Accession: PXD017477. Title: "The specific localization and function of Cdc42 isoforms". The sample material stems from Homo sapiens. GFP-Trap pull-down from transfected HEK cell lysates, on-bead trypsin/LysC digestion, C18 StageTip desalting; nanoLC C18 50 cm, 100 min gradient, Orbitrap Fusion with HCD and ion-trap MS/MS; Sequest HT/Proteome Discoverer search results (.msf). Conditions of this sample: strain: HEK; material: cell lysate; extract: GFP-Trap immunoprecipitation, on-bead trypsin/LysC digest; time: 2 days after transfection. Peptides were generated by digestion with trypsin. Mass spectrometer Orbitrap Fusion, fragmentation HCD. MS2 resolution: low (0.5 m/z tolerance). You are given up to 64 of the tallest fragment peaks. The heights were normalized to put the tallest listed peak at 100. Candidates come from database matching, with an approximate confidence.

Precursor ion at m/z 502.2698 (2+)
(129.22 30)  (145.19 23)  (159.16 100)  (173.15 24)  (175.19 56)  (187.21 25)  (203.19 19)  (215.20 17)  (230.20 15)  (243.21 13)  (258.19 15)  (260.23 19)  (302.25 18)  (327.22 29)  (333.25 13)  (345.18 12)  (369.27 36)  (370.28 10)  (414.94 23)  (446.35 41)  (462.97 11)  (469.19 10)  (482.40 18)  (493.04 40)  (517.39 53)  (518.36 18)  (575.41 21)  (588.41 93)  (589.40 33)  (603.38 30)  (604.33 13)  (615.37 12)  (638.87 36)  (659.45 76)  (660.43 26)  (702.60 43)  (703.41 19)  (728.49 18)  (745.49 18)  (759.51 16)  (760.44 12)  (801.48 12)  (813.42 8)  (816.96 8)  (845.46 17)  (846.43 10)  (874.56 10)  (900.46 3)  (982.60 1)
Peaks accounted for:
175.19,y1
333.25,y3
446.35,y4
517.39,y5
588.41,y6
659.45,y7
845.46,y8
345.18,b3
327.22,b3-H2O
469.19,b5-H2O
801.48,a9
493.04,prec-H2O^2+
518.36,y5 iso1
589.40,y6 iso1
660.43,y7 iso1
846.43,y8 iso1
Candidates, best first:
#1 GTWAAALSAR (99%)
Modifications: none
Chemical formula: C44H70N14O13
Precursor error: +0.4 ppm
Bonds covered: 7 of 9
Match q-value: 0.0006
Protein: Rho guanine nucleotide exchange factor 40 (ARHGEF40, Q8TER5)
Location: 1121-1130
Taxon: Homo sapiens
Residues the ladder does not order: G1-T2, S8-A9